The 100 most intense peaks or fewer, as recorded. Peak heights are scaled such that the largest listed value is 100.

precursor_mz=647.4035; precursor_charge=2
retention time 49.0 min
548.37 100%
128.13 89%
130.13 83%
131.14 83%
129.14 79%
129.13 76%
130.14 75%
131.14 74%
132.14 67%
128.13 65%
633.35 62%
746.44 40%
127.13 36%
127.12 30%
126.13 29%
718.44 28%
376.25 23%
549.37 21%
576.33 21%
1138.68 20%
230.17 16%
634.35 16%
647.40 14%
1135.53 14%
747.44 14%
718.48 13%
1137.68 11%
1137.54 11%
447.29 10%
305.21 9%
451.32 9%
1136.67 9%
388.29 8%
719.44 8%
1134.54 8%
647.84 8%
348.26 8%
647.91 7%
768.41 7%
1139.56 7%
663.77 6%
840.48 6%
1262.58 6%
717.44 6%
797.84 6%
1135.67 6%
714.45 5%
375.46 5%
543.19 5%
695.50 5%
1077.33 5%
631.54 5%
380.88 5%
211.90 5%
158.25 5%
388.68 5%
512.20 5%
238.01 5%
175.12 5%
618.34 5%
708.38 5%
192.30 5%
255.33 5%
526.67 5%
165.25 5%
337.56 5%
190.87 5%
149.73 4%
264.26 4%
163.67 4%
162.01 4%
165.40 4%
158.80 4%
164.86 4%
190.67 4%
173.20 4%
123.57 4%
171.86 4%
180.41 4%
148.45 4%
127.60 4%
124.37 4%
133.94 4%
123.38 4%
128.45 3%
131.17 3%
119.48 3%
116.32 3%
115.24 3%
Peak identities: y1 451.32; y2 548.37; y4 718.48; b1 376.25; b2 447.29; b3 576.33; b4 633.35; b5 746.44; a1 348.26; a5 718.44; precursor++ 647.40; intact tag 305.21; reporter ion 126.13; reporter ion 127.12; reporter ion 127.13; reporter ion 128.13; reporter ion 128.13; reporter ion 129.13; reporter ion 129.14; reporter ion 130.13; reporter ion 130.14; reporter ion 131.14; reporter ion 131.14; reporter ion 132.14; y2 13C 549.37; b4 13C 634.35; precursor++ 13C 647.91; a5 13C 719.44; b5 13C 747.44
Match: [+304.2071]-AAEGIPK[+304.2071]
Estimated confidence: 0.99
Not ruled out: none found
Mods: a TMTpro tag on the N-terminus and a TMTpro tag on K7
Formula: C46[13C]14H102N10[15N]4O16
Mass error: -1.9 ppm
Intensity explained: 78%
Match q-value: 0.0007
Species: Homo sapiens
Order not fixed by the main ion series: none

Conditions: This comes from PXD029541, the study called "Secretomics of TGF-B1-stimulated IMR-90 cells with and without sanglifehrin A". The sample is from Homo sapiens. Sample details: strain: IMR-90; material: lung fibroblast culture supernatant (secretome); method: TMT multiplexed, Orbitrap Fusion Lumos; extract: tryptic peptides. Digestion: trypsin.